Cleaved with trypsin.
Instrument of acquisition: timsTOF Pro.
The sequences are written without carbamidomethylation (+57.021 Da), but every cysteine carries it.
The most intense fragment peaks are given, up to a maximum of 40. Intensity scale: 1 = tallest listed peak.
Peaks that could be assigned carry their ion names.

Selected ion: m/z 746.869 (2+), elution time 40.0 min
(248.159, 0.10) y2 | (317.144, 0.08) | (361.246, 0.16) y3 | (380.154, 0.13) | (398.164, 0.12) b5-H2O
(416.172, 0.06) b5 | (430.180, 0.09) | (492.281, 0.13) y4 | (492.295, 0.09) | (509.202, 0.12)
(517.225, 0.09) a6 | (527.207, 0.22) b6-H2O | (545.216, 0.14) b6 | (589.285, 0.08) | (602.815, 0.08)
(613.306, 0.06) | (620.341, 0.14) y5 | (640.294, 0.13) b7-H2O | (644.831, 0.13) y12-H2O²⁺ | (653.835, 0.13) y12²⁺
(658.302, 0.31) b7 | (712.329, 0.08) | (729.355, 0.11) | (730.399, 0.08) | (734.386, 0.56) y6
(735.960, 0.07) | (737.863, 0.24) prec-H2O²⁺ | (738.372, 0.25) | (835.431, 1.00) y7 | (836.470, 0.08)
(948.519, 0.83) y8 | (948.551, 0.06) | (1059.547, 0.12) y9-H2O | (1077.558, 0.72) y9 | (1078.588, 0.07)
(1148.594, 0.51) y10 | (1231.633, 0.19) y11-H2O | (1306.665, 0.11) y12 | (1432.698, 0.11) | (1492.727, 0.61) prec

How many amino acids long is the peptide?
Residue count: 14.

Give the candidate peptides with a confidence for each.
* GEGTAELTNQMITK (confidence 99%)